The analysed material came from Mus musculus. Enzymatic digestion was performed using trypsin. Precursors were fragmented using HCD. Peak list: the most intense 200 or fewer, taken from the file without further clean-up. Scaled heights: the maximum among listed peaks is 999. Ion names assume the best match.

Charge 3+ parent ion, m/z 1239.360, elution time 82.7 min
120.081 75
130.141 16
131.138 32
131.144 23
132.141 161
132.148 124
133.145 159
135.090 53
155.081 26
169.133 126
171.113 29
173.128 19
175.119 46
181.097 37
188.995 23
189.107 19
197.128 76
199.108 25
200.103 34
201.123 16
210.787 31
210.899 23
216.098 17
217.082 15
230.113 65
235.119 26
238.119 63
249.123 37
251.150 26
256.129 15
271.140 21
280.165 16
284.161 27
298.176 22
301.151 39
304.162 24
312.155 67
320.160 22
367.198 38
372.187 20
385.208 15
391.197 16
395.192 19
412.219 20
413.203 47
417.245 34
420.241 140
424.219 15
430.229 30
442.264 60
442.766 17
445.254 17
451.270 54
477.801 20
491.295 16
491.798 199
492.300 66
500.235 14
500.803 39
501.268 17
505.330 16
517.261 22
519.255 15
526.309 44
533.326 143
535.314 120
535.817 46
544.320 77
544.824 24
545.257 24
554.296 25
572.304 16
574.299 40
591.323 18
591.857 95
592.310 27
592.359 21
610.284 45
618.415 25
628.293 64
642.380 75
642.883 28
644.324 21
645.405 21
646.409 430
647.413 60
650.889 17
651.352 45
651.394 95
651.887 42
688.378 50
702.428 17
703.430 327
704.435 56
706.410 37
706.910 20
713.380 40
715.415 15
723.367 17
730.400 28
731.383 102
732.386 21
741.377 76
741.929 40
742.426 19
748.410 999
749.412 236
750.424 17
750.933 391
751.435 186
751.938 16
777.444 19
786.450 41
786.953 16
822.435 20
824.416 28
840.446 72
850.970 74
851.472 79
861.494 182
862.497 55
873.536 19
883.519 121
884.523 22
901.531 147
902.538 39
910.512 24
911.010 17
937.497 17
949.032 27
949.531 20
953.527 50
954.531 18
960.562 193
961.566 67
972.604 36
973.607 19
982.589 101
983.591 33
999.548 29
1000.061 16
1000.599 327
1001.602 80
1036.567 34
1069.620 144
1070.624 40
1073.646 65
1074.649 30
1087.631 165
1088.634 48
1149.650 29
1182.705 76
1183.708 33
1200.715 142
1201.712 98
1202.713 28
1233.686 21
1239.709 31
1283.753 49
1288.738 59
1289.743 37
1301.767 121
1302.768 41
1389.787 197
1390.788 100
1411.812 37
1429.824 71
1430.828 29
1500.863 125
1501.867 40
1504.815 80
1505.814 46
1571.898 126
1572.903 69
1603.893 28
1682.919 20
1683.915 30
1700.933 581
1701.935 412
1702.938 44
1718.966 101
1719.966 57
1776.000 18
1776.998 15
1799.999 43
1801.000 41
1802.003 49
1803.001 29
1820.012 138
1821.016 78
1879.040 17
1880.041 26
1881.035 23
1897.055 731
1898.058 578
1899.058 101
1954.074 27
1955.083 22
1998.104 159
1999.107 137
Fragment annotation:
175.119: y_1
304.162: y_2
417.245: y_3
651.352: y_5
748.410: y_6
861.494: y_7
960.562: y_8
1073.646: y_9
1288.738: y_11
1389.787: y_12
1504.815: y_13
1603.893: y_14
1700.933: y_15
850.970: y_15²⁺
1799.999: y_16
1897.055: y_17
949.032: y_17²⁺
1998.104: y_18
999.548: y_18²⁺
420.241: b_1
533.326: b_2
646.409: b_3
703.430: b_4
901.531: b_6
1000.599: b_7
1087.631: b_8
1200.715: b_9
1301.767: b_10
1429.824: b_11
1500.863: b_12
1571.898: b_13
1718.966: b_14
1820.012: b_15
730.400: y_6-H2O
731.383: y_6-NH3
1682.919: y_15-H2O
1683.915: y_15-NH3
1879.040: y_17-H2O
1880.041: y_17-NH3
883.519: b_6-H2O
982.589: b_7-H2O
1069.620: b_8-H2O
1182.705: b_9-H2O
1283.753: b_10-H2O
1411.812: b_11-H2O
505.330: a_2
618.415: a_3
873.536: a_6
972.604: a_7
1233.686: parent-NH3³⁺
155.081: internal GP
169.133: internal PV-CO
171.113: internal LG
173.128: internal TV-CO
181.097: internal PT-H2O
197.128: internal PV
199.108: internal PT
200.103: internal QA
201.123: internal TV
216.098: internal SQ
217.082: internal DT
230.113: internal TQ
235.119: internal PH
238.119: internal GPT-H2O
249.123: internal FT
251.150: internal HL
256.129: internal GPT
271.140: internal QAA
280.165: internal PTV-H2O
298.176: internal PTV
301.151: internal TQA
312.155: internal PVD
320.160: internal AFT
372.187: internal TQAA
385.208: internal PTVS
391.197: internal AAFT
413.203: internal PVDT
430.229: internal SLTQ
445.254: internal LPPH
500.235: internal PVDTS
574.299: internal PPHLE
628.293: internal PVDTSQ
120.081: immonium F
130.141: reporter ion
131.138: reporter ion
131.144: reporter ion
132.141: reporter ion
132.148: reporter ion
133.145: reporter ion
647.413: b_3 isotope
704.435: b_4 isotope
732.386: y_6-NH3 isotope
749.412: y_6 isotope
851.472: y_15²⁺ isotope
862.497: y_7 isotope
884.523: b_6-H2O isotope
902.538: b_6 isotope
949.531: y_17²⁺ isotope
961.566: y_8 isotope
973.607: a_7 isotope
983.591: b_7-H2O isotope
1001.602: b_7 isotope
1070.624: b_8-H2O isotope
1074.649: y_9 isotope
1088.634: b_8 isotope
1183.708: b_9-H2O isotope
1201.712: b_9 isotope
1202.713: b_9 2nd isotope
1289.743: y_11 isotope
1302.768: b_10 isotope
1390.788: y_12 isotope
1430.828: b_11 isotope
1501.867: b_12 isotope
1505.814: y_13 isotope
1572.903: b_13 isotope
1701.935: y_15 isotope
1702.938: y_15 2nd isotope
1719.966: b_14 isotope
1801.000: y_16 isotope
1802.003: y_16 2nd isotope
1803.001: y_16 3rd isotope
1821.016: b_15 isotope
1881.035: y_17-NH3 isotope
1898.058: y_17 isotope
1899.058: y_17 2nd isotope
1999.107: y_18 isotope
Candidate peptides: {"(tmtpro)-DLLGPTVSLTQAAFTPVPVDTSQIVLPPHLER": "very high"}
Mods: a TMTpro tag on the N-terminus
Chemical formula: C163[13C]7H276N40[15N]2O50
Monoisotopic mass: 3715.0521 Da
Intensity explained: 79%
Backbone bonds with an ion: 28 of 31
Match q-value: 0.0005
Protein: Ryanodine receptor 2 (Ryr2, E9Q401)
Location: 849-880
Observed mass: 3715.058 Da
Order not shown by the fragments: P5-T6, S22-Q23, P28-H29